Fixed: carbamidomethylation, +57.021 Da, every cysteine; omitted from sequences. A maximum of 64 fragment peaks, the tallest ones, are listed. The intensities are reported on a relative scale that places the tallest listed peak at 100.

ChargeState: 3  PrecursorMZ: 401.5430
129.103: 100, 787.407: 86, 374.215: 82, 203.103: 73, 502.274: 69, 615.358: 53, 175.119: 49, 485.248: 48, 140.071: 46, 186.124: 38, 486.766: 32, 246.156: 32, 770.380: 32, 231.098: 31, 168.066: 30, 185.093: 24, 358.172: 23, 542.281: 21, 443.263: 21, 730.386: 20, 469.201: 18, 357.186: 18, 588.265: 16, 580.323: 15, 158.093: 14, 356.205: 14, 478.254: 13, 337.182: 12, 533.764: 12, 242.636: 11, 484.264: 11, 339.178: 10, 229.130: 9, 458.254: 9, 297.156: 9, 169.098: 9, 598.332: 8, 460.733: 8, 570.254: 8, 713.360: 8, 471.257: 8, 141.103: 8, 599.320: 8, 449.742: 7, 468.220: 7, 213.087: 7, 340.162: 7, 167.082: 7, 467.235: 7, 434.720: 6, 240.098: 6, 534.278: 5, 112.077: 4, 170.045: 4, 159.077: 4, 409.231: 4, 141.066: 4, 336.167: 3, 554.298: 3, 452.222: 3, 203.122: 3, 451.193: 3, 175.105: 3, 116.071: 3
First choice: TEGKGDIQQAR
Estimated probability: 99%
Next best: none found
Mods: none; Calculated monoisotopic mass: 1201.6051 Da; Mass error: +1.7 ppm; Matched intensity: 66%; From protein: BAG family molecular chaperone regulator 5 (BAG5, Q9UL15); Stretches of unproven order: T1-E2
Identified fragments: 158.093: y1-NH3 | 175.119: y1 | 186.124: GK internal | 203.103: a2 | 213.087: b2-H2O | 229.130: y2-NH3 | 231.098: b2 | 246.156: y2 | 356.205: y3-H2O | 357.186: y3-NH3 | 358.172: GKGD internal | 374.215: y3 | 449.742: y8-NH3 2+ | 458.254: y8 2+ | 478.254: y9-NH3 2+ | 484.264: y4-H2O | 485.248: y4-NH3 | 486.766: y9 2+ | 502.274: y4 | 542.281: y10-H2O 2+ | 570.254: b6-H2O | 588.265: b6 | 598.332: y5-NH3 | 615.358: y5 | 713.360: y6-NH3 | 730.386: y6 | 770.380: y7-NH3 | 787.407: y7

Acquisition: Origin (species): Homo sapiens. For these spectra the fragmentation method was HCD.